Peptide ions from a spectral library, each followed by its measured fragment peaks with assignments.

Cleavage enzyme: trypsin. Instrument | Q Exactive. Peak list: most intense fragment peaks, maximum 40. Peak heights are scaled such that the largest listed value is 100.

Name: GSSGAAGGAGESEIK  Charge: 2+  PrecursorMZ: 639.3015
101.071: I = 10 <internal GA-CO>
117.066: I = 11 <a2>
129.065: I = 16 <internal GA>
129.102: I = 14 <y1-H2O>
130.086: I = 10 <y1-NH3>
143.081: I = 7 <internal AA>
145.060: I = 38 <b2>
147.112: I = 26 <y1>
169.061: I = 6 <internal GE-H2O>
171.076: I = 15
186.086: I = 9 <internal AGG>
187.071: I = 9 <internal GE>
196.071: I = 16
198.087: I = 24 <internal SGA-H2O>
214.081: I = 19 <b3-H2O>
216.097: I = 35 <internal SGA>
217.081: I = 7 <internal ES>
240.096: I = 15 <internal AGE-H2O>
243.107: I = 7 <internal GGAG>
258.107: I = 7 <internal AGE>
260.196: I = 23 <y2>
269.122: I = 7
271.102: I = 14 <b4-H2O>
296.134: I = 15
314.145: I = 11
315.129: I = 17 <internal GAGE>
324.128: I = 8
326.145: I = 8
342.139: I = 14 <b5-H2O>
395.165: I = 10
443.002: I = 12
476.269: I = 31 <y4>
641.255: I = 6
662.334: I = 28 <y6>
733.372: I = 9 <y7>
790.390: I = 35 <y8>
847.415: I = 100 <y9>
918.443: I = 89 <y10>
989.484: I = 7 <y11>
1046.511: I = 8 <y12>
Assignment confidence: 0.99

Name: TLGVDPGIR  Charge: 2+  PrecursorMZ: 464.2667
70.066: I = 13 <immonium P>
72.082: I = 6 <immonium V>
74.061: I = 4 <a1>
84.045: I = 3
84.081: I = 6
86.097: I = 33 <immonium L/I>
87.056: I = 2
101.071: I = 8
102.055: I = 2
110.071: I = 2
120.081: I = 4
129.103: I = 9
130.087: I = 2
136.076: I = 5
142.123: I = 2
147.113: I = 2
155.081: I = 2 <internal PG>
157.134: I = 9
169.134: I = 5
171.113: I = 2 <internal LG>
175.119: I = 6 <y1>
185.129: I = 5
187.144: I = 62 <a2>
197.129: I = 2 <b2-H2O>
198.901: I = 2
215.139: I = 9 <b2>
248.161: I = 2
263.103: I = 2
272.161: I = 6 <b3>
285.229: I = 4
358.208: I = 3
383.193: I = 2 <internal DPGI>
425.251: I = 7 <y4-NH3>
442.278: I = 100 <y4>
468.282: I = 2
547.310: I = 5
557.304: I = 3 <y5>
646.378: I = 4
713.397: I = 27 <y7>
743.433: I = 13
Assignment confidence: 0.99

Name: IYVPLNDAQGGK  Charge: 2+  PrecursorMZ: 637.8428
110.072: I = 9
113.071: I = 9
120.081: I = 20
129.102: I = 10 <y1-H2O>
133.043: I = 5
136.076: I = 56 <immonium Y>
147.113: I = 9 <y1>
159.113: I = 49
175.119: I = 14
183.150: I = 21 <internal PL-CO>
187.108: I = 28 <y2-NH3>
187.145: I = 8
201.124: I = 23
211.145: I = 5 <internal PL>
215.139: I = 5
229.119: I = 6
249.160: I = 100 <a2>
261.156: I = 13 <y3>
277.155: I = 74 <b2>
286.177: I = 6
369.323: I = 6
372.188: I = 6 <y4-NH3>
389.213: I = 5 <y4>
440.215: I = 15 <internal PLND>
450.232: I = 14 <y9²⁺>
460.251: I = 15 <y5>
488.318: I = 5
527.264: I = 6
689.323: I = 23 <y7>
722.297: I = 14
785.392: I = 5 <y8-NH3>
786.405: I = 5
802.401: I = 7 <y8>
846.430: I = 6
882.425: I = 6 <y9-NH3>
899.458: I = 62 <y9>
900.442: I = 18
908.390: I = 5
998.522: I = 7 <y10>
1001.481: I = 7
Assignment confidence: 0.99

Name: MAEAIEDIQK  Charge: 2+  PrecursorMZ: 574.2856
101.070: I = 19 <immonium Q>
102.055: I = 19 <immonium E>
104.053: I = 72 <immonium M>
110.071: I = 15
129.066: I = 6
129.102: I = 27 <y1-H2O>
130.086: I = 6 <y1-NH3>
136.075: I = 20
147.113: I = 15 <y1>
157.133: I = 7 <internal AI-CO>
173.092: I = 16 <internal AE-CO>
173.128: I = 23
175.090: I = 100 <a2>
175.118: I = 17
185.128: I = 12 <internal AI>
201.087: I = 33 <internal AE>
201.123: I = 17
203.085: I = 50 <b2>
215.138: I = 12 <internal IE-CO>
242.149: I = 11 <internal IQ>
243.134: I = 7 <internal IE>
245.075: I = 7 <internal ED>
257.160: I = 22 <y2-H2O>
258.144: I = 27 <y2-NH3>
259.130: I = 55
272.123: I = 21 <internal AEA>
275.170: I = 24 <y2>
296.160: I = 13
332.127: I = 22 <b3>
358.159: I = 21 <internal IED>
388.254: I = 13 <y3>
429.195: I = 23 <internal AIED>
442.549: I = 16
503.278: I = 18 <y4>
558.237: I = 8
632.324: I = 40 <y5>
745.406: I = 19 <y6>
816.437: I = 24 <y7>
945.476: I = 7 <y8>
1016.529: I = 16 <y9>
Assignment confidence: 0.99